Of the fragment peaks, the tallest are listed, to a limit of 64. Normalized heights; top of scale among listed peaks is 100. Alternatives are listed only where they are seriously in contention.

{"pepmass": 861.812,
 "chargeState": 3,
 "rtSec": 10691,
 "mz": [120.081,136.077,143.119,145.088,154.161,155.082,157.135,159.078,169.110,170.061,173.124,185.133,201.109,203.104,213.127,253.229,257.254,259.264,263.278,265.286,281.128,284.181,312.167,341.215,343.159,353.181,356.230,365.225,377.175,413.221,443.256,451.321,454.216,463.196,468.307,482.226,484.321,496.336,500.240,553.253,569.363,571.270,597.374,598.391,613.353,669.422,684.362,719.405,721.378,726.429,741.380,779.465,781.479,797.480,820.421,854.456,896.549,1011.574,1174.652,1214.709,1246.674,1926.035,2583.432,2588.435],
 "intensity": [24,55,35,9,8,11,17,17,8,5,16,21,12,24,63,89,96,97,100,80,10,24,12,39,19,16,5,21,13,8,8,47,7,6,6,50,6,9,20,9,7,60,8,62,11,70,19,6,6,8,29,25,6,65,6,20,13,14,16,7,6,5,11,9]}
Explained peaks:
451.32	y_1
598.39	y_2
669.42	y_3
797.48	y_4
896.55	y_5
1011.57	y_6
1174.65	y_7
213.13	b_2
500.24	b_5
571.27	b_6
684.36	b_7
741.38	b_8
854.46	b_9
353.18	b_4-18
482.23	b_5-18
553.25	b_6-18
2583.43	parent
159.08	int(AS)
343.16	int(DVQ)
120.08	F immonium
136.08	Y immonium
Proposed sequence: [Acetyl]-AVASEALGLLVTELYDVQAFK[TMTpro]
Posterior probability: 99%
Explained intensity: 43% | Backbone bonds with an ion: 13 of 20 | Protein's organism: Cricetulus griseus

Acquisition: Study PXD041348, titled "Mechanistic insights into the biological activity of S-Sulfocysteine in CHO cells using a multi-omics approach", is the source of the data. Species of origin: Cricetulus griseus. Recorded for this sample: run type: fraction series; strain: CHO-K1 GS; material: cells; extract: tryptic peptides, high pH reversed-phase fraction; fraction: fraction 3. Protease: trypsin. For these measurements the instrument was timsTOF Pro.